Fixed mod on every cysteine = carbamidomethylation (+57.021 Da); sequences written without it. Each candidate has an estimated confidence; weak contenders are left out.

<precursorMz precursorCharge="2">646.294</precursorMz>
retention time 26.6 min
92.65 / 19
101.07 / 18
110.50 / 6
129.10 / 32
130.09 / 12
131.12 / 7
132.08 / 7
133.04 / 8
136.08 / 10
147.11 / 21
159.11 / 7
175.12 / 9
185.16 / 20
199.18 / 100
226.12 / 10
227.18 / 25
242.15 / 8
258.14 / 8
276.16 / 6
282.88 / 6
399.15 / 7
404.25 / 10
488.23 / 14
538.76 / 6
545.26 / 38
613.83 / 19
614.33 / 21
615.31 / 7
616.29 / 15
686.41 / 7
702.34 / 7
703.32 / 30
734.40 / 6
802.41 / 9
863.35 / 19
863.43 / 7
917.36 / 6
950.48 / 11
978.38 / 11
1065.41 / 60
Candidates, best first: {"LLSDCSAGPDEK": "firm, 99%"}
Mods: only the fixed ones | Calculated monoisotopic mass: 1290.5762 Da | Explained intensity: 64% | Backbone bonds with an ion: 9 of 11 | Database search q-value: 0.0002 | Source protein: Zgc:136872 (LOC115565930, A0A671WTC6) | Taxon: Sparus aurata | Observed mass: 1290.573 Da
What each peak is:
92.65 / 19 (none)
101.07 / 18 (none)
110.50 / 6 (none)
129.10 / 32 (y1-H2O+)
130.09 / 12 (y1-NH3+)
131.12 / 7 (none)
132.08 / 7 (none)
133.04 / 8 (C(cam) immonium)
136.08 / 10 (none)
147.11 / 21 (y1+)
159.11 / 7 (none)
175.12 / 9 (none)
185.16 / 20 (none)
199.18 / 100 (a2+)
226.12 / 10 (int(AGP))
227.18 / 25 (b2+)
242.15 / 8 (none)
258.14 / 8 (y2-H2O+)
276.16 / 6 (y2+)
282.88 / 6 (none)
399.15 / 7 (int(GPDE))
404.25 / 10 (none)
488.23 / 14 (y4+)
538.76 / 6 (none)
545.26 / 38 (y5+)
613.83 / 19 (none)
614.33 / 21 (none)
615.31 / 7 (none)
616.29 / 15 (y6+)
686.41 / 7 (none)
702.34 / 7 (none)
703.32 / 30 (y7+)
734.40 / 6 (none)
802.41 / 9 (none)
863.35 / 19 (y8+)
863.43 / 7 (none)
917.36 / 6 (none)
950.48 / 11 (none)
978.38 / 11 (y9+)
1065.41 / 60 (y10+)

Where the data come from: Sampled organism(s): Sparus aurata. Conditions of this sample: material: skin mucus; treatment: hypoxia. The sample was digested using trypsin. Instrument for these spectra: Q Exactive.